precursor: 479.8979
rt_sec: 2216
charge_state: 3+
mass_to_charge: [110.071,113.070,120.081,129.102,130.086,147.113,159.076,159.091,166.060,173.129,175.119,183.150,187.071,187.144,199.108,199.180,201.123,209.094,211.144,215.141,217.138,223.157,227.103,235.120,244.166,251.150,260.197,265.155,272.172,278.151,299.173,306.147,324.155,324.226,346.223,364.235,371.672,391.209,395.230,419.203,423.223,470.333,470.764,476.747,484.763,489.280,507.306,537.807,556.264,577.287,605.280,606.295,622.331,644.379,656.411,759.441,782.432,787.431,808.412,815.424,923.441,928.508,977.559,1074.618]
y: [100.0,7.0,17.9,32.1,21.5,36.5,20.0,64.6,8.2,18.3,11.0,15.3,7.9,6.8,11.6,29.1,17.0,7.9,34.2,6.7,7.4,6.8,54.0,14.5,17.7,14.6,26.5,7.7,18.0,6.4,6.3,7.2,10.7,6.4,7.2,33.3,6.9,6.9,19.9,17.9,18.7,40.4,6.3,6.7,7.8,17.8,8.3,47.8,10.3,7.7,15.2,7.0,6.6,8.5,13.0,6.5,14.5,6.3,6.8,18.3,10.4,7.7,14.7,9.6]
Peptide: DASLQDWDFGKR (prob. 90%)
Mods: none; Calculated mass: 1436.6684 Da; Matched intensity: 14%; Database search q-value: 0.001; Protein match: Tankyrase 1 binding protein 1 (TNKS1BP1, A0A3Q1N4H7); Organism: Bos taurus; Measured neutral mass: 1436.672 Da
Marked peaks: F immonium = 120.081; a2 = 159.076; W immonium = 159.091; y1 = 175.119; b2 = 187.071; y4 = 507.306; y5 = 622.331; y6 = 808.412; y7 = 923.441

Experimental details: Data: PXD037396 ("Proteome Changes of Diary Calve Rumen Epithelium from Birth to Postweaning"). Sampled organism(s): Bos taurus. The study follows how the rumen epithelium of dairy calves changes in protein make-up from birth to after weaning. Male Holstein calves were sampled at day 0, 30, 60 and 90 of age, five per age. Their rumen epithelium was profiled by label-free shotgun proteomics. Recorded for this sample: strain: Holstein; material: rumen epithelium. Digestion was done with trypsin. Setup: Q Exactive HF, HCD.